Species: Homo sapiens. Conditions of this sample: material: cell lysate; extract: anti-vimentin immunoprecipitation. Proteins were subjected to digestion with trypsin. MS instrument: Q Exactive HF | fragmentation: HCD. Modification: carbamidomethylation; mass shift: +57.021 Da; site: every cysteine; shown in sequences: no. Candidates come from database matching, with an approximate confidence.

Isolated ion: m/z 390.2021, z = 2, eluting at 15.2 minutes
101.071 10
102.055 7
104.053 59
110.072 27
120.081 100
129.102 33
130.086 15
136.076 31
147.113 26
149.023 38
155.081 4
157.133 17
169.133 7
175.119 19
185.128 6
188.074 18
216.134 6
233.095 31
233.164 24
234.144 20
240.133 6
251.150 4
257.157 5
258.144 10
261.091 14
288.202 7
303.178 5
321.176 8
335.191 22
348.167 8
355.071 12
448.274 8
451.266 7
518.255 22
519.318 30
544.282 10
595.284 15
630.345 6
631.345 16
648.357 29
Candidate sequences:
* MEALTSK | secure, 99%
PTMs: none; Monoisotopic mass: 778.3895 Da; Mass error: +0.2 ppm; Intensity explained: 41%; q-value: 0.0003; From protein: Prolyl 4-hydroxylase subunit alpha-2 (P4HA2, O15460); Species: Homo sapiens
Labelled peaks:
102.055: immonium E
104.053: immonium M
129.102: y(1)-18
130.086: y(1)-17
147.113: y(1)
216.134: y(2)-18
233.095: a(2)
234.144: y(2)
261.091: b(2)
335.191: y(3)
448.274: y(4)
519.318: y(5)
630.345: y(6)-18
648.357: y(6)